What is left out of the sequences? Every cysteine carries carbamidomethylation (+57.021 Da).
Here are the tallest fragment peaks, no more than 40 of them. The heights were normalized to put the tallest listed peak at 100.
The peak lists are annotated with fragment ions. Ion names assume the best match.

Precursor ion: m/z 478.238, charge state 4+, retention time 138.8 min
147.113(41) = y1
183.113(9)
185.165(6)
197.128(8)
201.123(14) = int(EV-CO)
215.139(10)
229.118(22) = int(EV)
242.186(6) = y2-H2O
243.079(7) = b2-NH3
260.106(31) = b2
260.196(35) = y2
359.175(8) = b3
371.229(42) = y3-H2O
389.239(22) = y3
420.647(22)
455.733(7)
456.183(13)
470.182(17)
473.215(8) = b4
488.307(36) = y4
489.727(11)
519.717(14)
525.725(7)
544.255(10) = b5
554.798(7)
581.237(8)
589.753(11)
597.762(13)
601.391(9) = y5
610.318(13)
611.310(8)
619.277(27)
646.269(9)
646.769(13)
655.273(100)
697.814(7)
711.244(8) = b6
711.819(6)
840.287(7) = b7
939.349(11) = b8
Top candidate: MQVNAEEVVVGDLVEIK with a calcium ion in place of two protons (+37.947 Da); the site is not settled (prob. 0.90)
From protein: Sodium/potassium-transporting ATPase subunit alpha-3 (Atp1a3, Q6PIC6)

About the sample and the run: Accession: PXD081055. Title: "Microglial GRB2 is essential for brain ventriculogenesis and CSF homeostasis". The origin of the sample is Mus musculus. Conditions of this sample: material: whole brain; genotype: microglia-specific Grb2 knockout (Cx3cr1-Cre Grb2 fl/fl); health: hydrocephalus. Protease: trypsin. Spectra were recorded on Q Exactive Plus using HCD fragmentation.